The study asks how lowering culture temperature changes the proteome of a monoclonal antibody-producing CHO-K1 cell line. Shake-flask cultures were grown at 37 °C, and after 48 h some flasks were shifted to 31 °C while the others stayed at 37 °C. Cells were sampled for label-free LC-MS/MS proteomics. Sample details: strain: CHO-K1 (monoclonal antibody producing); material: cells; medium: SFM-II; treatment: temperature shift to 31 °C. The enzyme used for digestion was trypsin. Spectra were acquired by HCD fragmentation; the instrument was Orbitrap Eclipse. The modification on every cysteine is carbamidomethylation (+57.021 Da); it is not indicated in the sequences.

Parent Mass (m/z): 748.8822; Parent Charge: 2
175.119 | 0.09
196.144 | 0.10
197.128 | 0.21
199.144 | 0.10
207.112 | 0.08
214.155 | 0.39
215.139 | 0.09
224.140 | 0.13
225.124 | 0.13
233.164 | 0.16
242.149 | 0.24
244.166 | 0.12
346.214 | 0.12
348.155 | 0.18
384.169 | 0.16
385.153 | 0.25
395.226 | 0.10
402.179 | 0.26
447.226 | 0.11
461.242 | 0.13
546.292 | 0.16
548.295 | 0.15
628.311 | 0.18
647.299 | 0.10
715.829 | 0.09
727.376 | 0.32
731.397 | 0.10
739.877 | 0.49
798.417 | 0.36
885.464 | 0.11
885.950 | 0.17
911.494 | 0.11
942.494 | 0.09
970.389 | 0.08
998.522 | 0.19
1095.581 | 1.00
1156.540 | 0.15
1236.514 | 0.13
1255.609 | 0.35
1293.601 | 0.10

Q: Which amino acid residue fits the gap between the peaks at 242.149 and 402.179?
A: A gap of 160.030 fits cysteine (C) with carbamidomethylation, residue mass 160.031.

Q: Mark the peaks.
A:
395.226: y(3)
727.376: y(6)
798.417: y(7)
911.494: y(8)
998.522: y(9)
1095.581: y(10)
548.295: y(10)^2+
1255.609: y(11)
628.311: y(11)^2+
242.149: b(2)
402.179: b(3)
224.140: b(2)-18
225.124: b(2)-17
384.169: b(3)-18
385.153: b(3)-17
214.155: a(2)
739.877: precursor-18^2+

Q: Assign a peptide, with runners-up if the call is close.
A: QLCPSLAGFQFTK 99%

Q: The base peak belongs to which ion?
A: m/z 1095.581 is identified as y(10), representing the last 10 residues (PSLAGFQFTK), charge 1+.

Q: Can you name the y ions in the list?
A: y3, y6, y7, y8, y9, y10 and y11.

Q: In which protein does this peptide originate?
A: Condensin complex subunit 2 (Ncaph, A0A9J7JTW2), residues 308 to 320.